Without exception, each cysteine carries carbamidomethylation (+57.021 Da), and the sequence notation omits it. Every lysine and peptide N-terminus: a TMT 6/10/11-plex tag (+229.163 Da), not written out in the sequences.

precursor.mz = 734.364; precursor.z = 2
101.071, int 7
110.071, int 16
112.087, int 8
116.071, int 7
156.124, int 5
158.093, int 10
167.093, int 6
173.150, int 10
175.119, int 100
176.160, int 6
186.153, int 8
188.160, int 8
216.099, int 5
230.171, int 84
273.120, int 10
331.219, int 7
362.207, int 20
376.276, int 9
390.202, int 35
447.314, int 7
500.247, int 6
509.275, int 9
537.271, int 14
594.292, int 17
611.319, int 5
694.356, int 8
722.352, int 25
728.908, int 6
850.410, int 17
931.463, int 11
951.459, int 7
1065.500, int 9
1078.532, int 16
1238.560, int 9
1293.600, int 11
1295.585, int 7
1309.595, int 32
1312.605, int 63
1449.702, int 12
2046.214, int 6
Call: CFGQQTNLDR
Probability correct: 0.99
PTMs: only the fixed ones | Molecular formula: C58[13C]4H99N18[15N]O20S | Backbone bonds with an ion: 8 of 9 | Residues whose order the peaks leave open: L8-D9
Fragment ions:
175.119	y1
230.171	tag ion
390.202	b1
722.352	b4
362.207	a1
850.410	b5
594.292	b3
1078.532	y9
537.271	b2
931.463	y8
158.093	y1-NH3
273.120	y2-NH3
1065.500	b7
509.275	a2
112.087	imm(R-NH3)
694.356	a4
951.459	b6
101.071	imm(Q)
500.247	y4-NH3
216.099	internal-TN

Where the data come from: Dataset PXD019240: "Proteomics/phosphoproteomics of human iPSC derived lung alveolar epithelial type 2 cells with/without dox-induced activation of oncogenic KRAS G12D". The sample under study is from Homo sapiens. Recorded for this sample: strain: iPSC line with NKX2-1 GFP and SFTPC tdTomato reporters; material: iPSC-derived alveolar epithelial type 2 cells; genotype: doxycycline-inducible KRAS G12D in AAVS1; extract: whole proteome; tmt mix: doxycycline vs vehicle. The proteins had been digested by trypsin. Instrument = Q Exactive HF-X. Where isotope peaks gave a fragment's charge, it was converted to its singly charged m/z.